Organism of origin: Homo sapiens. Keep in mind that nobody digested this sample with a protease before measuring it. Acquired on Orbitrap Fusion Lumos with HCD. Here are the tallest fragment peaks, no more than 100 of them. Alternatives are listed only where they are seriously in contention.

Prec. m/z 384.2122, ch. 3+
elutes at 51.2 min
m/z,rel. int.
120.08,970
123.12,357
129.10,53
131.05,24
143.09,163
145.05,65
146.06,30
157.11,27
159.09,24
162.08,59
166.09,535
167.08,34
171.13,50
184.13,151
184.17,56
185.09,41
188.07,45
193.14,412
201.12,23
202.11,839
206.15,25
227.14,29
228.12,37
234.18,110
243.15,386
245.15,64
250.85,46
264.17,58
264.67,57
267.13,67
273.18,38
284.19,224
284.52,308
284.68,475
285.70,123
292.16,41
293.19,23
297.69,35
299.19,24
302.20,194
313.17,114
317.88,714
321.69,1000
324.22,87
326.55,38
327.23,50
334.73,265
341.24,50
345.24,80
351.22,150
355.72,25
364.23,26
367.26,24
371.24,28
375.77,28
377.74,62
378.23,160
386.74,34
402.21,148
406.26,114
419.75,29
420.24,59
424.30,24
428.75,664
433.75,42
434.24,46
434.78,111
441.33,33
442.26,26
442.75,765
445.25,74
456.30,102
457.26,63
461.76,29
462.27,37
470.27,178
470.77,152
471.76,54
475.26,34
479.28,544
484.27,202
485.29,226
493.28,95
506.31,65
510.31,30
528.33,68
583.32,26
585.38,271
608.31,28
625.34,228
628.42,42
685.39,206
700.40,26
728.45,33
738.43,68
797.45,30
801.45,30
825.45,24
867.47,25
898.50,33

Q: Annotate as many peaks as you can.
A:
* 166.09 = y1
* 267.13 = y2
* 371.24 = b3
* 264.17 = b4++
* 321.69 = b5++
* 378.23 = b6++
* 442.75 = b7++
* 493.28 = b8++
* 510.31 = b4-NH3
* 625.34 = b5-NH3
* 313.17 = b5-NH3++
* 738.43 = b6-NH3
* 867.47 = b7-NH3
* 433.75 = b7-H2O++
* 434.24 = b7-NH3++
* 484.27 = b8-H2O++
* 120.08 = imm. F

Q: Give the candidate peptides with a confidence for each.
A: RTLRDIETF
Confidence: firm